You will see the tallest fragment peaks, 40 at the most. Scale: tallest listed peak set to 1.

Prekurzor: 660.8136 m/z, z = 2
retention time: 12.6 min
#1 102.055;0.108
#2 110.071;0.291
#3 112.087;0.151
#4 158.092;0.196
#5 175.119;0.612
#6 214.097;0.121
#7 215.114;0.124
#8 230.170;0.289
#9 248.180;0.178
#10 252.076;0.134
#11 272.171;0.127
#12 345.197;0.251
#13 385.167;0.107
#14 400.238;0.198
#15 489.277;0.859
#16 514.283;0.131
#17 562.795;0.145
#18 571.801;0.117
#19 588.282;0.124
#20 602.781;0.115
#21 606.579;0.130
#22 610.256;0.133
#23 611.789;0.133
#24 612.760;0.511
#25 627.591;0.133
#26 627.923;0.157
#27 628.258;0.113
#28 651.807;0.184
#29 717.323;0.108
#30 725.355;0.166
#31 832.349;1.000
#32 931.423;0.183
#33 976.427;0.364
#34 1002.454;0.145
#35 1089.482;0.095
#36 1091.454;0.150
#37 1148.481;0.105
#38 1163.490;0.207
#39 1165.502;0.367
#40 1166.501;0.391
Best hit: [+229.1629]-DGGEEDVASGR, high, 99%
Calculated monoisotopic mass: 1319.6156 Da
Mass error: -2.3 ppm
Explained intensity: 52%
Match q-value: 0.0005
Source protein: Ribosome biogenesis protein bop1 (bop1, A0JMQ0)
Position in protein: 129-139
Species: Danio rerio
Observed mass: 1319.613 Da
Explained peaks: [(175.119, "y1"), (489.277, "y5"), (976.427, "y10"), (345.197, "b1"), (588.282, "b4"), (717.323, "b5"), (832.349, "b6"), (931.423, "b7"), (1002.454, "b8"), (1089.482, "b9"), (158.092, "y1-NH3"), (215.114, "y2-NH3"), (651.807, "precursor-H2O²⁺"), (102.055, "immonium E"), (112.087, "immonium R-NH3"), (230.170, "whole tag")]

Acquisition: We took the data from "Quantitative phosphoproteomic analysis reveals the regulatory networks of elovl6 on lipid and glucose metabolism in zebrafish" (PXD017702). The sample was obtained from Danio rerio. Experimental condition: material: liver; extract: IMAC phosphopeptide enrichment; tmt mix: wild type and elovl6 knockout livers. The protein sample was treated with trypsin for digestion. Run on Q Exactive Plus, fragmented with HCD.